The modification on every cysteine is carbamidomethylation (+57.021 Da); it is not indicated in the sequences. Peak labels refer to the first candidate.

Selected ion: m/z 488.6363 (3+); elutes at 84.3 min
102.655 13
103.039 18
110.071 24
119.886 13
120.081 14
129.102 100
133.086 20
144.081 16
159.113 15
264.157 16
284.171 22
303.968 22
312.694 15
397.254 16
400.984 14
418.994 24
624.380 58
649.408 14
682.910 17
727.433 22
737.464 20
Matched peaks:
129.102	y_1-H2O+
624.380	y_5+
110.071	imm. H
727.433	b_7+
284.171	y_2+
737.464	y_6+
682.910	y_12++
397.254	y_3+
312.694	y_5++
159.113	a_2+
Best candidate: VSLKDLALNLLHK (strong)
PTMs: none
Theoretical neutral mass: 1462.8871 Da
Error: -0.1 ppm
Matched intensity: 62%
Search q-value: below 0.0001
Species: Mus musculus

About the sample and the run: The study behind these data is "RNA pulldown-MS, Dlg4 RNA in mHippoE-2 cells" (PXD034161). organism=Mus musculus. Digest: trypsin. The measurements were made on Q Exactive HF.